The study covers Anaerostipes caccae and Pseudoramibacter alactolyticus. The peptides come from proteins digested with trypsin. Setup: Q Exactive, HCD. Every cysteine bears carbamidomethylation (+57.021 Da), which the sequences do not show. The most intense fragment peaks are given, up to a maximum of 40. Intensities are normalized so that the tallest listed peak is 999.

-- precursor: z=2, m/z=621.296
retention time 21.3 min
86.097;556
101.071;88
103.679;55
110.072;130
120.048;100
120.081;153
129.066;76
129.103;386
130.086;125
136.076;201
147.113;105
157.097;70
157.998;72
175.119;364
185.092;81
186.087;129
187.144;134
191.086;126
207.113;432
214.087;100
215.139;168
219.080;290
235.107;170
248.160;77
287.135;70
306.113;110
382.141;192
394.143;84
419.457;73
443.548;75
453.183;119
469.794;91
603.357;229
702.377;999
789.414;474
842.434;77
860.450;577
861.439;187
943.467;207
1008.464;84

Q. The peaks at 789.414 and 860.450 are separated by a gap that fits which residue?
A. The difference is 71.036, which corresponds to alanine (A), residue mass 71.037.

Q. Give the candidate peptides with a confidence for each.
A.
* SFM(ox)ASPSTIER [very high, 99%]

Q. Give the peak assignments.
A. immonium L/I (86.097); immonium F (120.081); SP-CO internal (157.097); y1 (175.119); SP internal (185.092); TI-CO internal (187.144); M(ox)A-CO internal (191.086); a2 (207.113); TI internal (215.139); M(ox)A internal (219.080); b2 (235.107); y2-NH3 (287.135); M(ox)AS internal (306.113); b3 (382.141); b4 (453.183); y6 (702.377); y7 (789.414); y8-H2O (842.434); y8 (860.450)

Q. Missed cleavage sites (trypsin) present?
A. None.

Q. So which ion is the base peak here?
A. The ion y6 accounts for m/z 702.377: the last 6 residues (PSTIER), charge 1+.

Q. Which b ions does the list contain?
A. b2, b3 and b4.

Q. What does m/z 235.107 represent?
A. m/z 235.107 corresponds to b2, i.e. the first 2 residues (SF), charge 1+.